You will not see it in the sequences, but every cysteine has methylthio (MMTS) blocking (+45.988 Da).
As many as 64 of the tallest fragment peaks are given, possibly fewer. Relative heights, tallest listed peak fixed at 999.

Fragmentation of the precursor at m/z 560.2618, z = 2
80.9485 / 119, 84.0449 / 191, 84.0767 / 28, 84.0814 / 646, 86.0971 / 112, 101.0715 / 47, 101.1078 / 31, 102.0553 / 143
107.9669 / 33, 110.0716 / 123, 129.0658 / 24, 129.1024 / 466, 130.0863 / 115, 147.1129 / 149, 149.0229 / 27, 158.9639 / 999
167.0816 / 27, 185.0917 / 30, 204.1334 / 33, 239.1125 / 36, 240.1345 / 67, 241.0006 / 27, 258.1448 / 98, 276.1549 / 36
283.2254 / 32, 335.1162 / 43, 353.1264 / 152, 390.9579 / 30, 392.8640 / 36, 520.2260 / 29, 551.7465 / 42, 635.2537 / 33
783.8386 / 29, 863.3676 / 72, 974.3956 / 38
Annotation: 84.0814 -> imm K-NH3, 129.1024 -> y1-H2O, 84.0449 -> imm E-H2O, 147.1129 -> y1, 102.0553 -> imm E, 130.0863 -> y1-NH3, 86.0971 -> imm L/I, 258.1448 -> y2-H2O, 863.3676 -> y7, 240.1345 -> b2-NH3, 101.0715 -> imm Q, 551.7465 -> prec-NH3^2, 974.3956 -> y8-NH3, 276.1549 -> y2, 635.2537 -> y5, 101.1078 -> a1, 520.2260 -> y4
Likeliest peptide: KQDLDDEEK
Probability: 99%
Not ruled out: none
PTMs: none
Chemical formula: C45H74N12O21
Calculated monoisotopic mass: 1118.5091 Da
Share of listed intensity explained: 56%
Backbone bonds with an ion: 5 of 8
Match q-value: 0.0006
Stretches of unproven order: K1-Q2, D3-L4, D6-E7

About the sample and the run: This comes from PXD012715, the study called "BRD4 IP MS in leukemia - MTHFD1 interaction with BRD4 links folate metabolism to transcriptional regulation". Source species: Homo sapiens. Sample details: material: nuclear extract of leukemia cells; extract: BRD4 immunopurification, on-bead digest. Digested with trypsin. Instrument used: Q Exactive. Fragmentation used: HCD.